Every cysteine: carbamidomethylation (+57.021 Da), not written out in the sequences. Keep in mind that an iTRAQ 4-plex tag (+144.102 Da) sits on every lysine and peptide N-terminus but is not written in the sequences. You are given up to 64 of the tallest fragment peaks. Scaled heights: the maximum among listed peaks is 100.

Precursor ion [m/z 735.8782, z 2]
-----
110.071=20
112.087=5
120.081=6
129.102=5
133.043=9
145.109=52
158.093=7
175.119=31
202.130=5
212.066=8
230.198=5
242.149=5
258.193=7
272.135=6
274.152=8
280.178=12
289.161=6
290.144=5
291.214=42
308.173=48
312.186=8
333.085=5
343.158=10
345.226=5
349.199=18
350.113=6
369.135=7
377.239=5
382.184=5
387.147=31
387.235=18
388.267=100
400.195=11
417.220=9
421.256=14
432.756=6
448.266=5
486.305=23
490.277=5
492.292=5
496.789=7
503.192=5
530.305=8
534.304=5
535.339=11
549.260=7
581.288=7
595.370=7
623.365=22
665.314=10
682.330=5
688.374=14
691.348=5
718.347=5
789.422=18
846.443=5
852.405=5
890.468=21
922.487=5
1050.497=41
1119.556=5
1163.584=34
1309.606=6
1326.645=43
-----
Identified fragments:
| m/z | ion |
|---|---|
| 175.12 | y1 |
| 289.16 | y2 |
| 417.22 | y3 |
| 530.31 | y4 |
| 688.37 | y6 |
| 789.42 | y7 |
| 890.47 | y8 |
| 1050.50 | y9 |
| 1163.58 | y10 |
| 308.17 | b1 |
| 421.26 | b2 |
| 581.29 | b3 |
| 682.33 | b4 |
| 158.09 | y1-NH3 |
| 272.14 | y2-NH3 |
| 400.20 | y3-NH3 |
| 852.41 | b6-H2O |
| 280.18 | a1 |
| 112.09 | R-NH3 immonium |
| 133.04 | C(cam) immonium |
| 145.11 | intact tag |
Peptide: YICTTSAIQNR (secure)
Modifications: only the fixed ones | Elemental formula: C59[13C]3H103N18[15N]O20S | Precursor error: -0.0 ppm | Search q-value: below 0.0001 | Source protein: ATP-citrate synthase (Acly, Q91V92) | Organism: Mus musculus

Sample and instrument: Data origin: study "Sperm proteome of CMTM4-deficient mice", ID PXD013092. The specimen is from Mus musculus. Sample details: material: sperm; itraq mix: Cmtm4 knockout and wild type. The protease here was trypsin. Measurements were performed with Q Exactive as the instrument.